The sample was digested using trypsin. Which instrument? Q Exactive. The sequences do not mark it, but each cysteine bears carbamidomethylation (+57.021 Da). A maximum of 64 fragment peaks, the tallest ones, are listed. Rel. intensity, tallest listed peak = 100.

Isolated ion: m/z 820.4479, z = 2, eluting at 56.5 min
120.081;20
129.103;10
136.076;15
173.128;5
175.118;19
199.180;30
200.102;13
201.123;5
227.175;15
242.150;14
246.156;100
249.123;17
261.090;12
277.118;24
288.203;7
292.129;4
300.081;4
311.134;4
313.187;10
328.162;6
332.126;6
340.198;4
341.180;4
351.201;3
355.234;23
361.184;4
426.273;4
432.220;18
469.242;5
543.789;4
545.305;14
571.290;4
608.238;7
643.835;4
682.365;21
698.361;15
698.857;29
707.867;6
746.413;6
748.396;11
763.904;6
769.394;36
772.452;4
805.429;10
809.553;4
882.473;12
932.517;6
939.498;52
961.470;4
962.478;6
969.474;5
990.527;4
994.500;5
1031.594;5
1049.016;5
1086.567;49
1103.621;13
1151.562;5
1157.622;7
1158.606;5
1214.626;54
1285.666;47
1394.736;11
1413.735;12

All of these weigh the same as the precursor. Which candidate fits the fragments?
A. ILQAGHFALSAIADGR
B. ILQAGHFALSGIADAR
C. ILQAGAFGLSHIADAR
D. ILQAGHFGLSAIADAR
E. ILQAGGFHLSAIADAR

ILQAGAFGLSHIADAR, candidate C. The counts of b and y ions that match are 9 for A, 14 for B, 20 for C, 14 for D and 14 for E.

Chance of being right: 0.99
Fragment matches: 246.156 y2 | 1214.626 y12 | 939.498 y9 | 1086.567 y10 | 1285.666 y13 | 769.394 y7 | 199.180 a2 | 698.857 y14-NH3++ | 355.234 b3 | 682.365 y6 | 120.081 F immonium | 175.118 y1 | 432.220 y4 | 698.361 y14-H2O++ | 227.175 b2 | 545.305 y5 | 242.150 internal LQ | 200.102 internal QA | 882.473 y8 | 1413.735 y14 | 1394.736 b14 | 313.187 internal LQA | 1157.622 y11 | 763.904 y15++ | 328.162 internal QAGA | 173.128 internal LS-CO | 1158.606 y11 isotope | 201.123 internal LS | 426.273 b4 | 543.789 y10++ | 361.184 y3